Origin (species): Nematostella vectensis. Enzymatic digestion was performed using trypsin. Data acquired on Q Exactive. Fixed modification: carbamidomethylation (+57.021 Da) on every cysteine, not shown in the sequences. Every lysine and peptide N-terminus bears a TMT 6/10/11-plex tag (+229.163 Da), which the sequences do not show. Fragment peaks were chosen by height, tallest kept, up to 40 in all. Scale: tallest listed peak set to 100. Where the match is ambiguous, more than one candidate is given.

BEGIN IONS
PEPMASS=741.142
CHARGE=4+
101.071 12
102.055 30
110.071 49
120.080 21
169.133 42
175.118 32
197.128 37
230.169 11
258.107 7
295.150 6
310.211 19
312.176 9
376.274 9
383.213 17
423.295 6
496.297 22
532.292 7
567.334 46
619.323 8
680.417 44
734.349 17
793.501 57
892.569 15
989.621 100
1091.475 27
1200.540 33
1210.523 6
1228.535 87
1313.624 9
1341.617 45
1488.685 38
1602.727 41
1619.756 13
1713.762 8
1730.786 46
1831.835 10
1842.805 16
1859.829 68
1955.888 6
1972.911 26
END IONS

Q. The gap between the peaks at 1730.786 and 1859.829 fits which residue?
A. A difference of 129.043 is observed; it matches glutamate (E), residue mass 129.043.

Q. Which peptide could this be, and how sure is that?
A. {"TGGSSDQNDHIFNQELPVLLALAHR": "99%"}

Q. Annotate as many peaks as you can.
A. y9 989.621, b10 1228.535, b15 1859.829, y7 793.501, Imm-H 110.071, y5 567.334, b14 1730.786, b11 1341.617, y6 680.417, internal PV-CO 169.133, b13 1602.727, b12 1488.685, internal PV 197.128, a10 1200.540, y1 175.118, Imm-E 102.055, b9 1091.475, b16 1972.911, y4 496.297, Imm-F 120.080, internal LPV 310.211, b6 734.349, y3 383.213, b15-NH3 1842.805, y8 892.569, Imm-Q 101.071, cleaved tag 230.169, a15 1831.835, y2 312.176, a11 1313.624, b14-NH3 1713.762, b5 619.323, b4 532.292, internal QE 258.107, b10-H2O 1210.523, y2-NH3 295.150, internal LPVL 423.295, b16-NH3 1955.888

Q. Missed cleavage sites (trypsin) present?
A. None present.

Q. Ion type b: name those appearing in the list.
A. b4, b5, b6, b9, b10, b11, b12, b13, b14, b15 and b16.

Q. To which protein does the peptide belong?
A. Thioredoxin domain-containing protein (NEMVEDRAFT_v1g199788, A7RNN7), residues 783 to 807.

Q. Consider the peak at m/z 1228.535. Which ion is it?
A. The peak at m/z 1228.535 comes from b10, that is, the first 10 residues (TGGSSDQNDH), charge 1+.